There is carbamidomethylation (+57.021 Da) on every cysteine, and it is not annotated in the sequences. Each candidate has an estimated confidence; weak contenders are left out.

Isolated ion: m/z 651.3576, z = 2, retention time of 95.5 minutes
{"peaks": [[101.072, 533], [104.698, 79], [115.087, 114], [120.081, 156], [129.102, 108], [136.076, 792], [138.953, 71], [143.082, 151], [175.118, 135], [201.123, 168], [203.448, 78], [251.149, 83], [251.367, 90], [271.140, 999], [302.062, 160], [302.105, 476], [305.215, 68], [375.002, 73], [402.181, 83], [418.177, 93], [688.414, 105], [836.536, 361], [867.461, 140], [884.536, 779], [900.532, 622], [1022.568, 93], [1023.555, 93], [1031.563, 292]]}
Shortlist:
1) AAQM(+15.99)PVLLVGMR [high]
2) AAQMPVLLVGM(+15.99)R [very low]
These differ only in where the modification sits.
Modified residues: oxidation on M4; Molecular formula: C56H100N16O15S2; Monoisotopic mass: 1300.6995 Da; Mass error: +0.8 ppm; Backbone bonds with an ion: 5 of 11; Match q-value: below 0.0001; Organism: Liquorilactobacillus hordei; Precursor neutral mass: 1300.701 Da; Residues whose order the peaks leave open: P5-V6, L7-M11
Annotated peaks, assuming the first: 175.118 y1, 688.414 y6, 884.536 y8, 1031.563 y9, 143.082 b2, 271.140 b3, 418.177 b4, 115.087 a2, 101.072 imm. Q

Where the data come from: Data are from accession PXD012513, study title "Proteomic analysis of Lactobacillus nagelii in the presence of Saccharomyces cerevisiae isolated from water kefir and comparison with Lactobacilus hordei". The sample: organism: Liquorilactobacillus hordei; strain: TMW 1.1822; material: whole culture cells; treatment: none (single culture); time: 10 hour; medium: water kefir medium. Digestion protease: trypsin. Mass spectrometer: Q Exactive HF. Fragmentation method: HCD.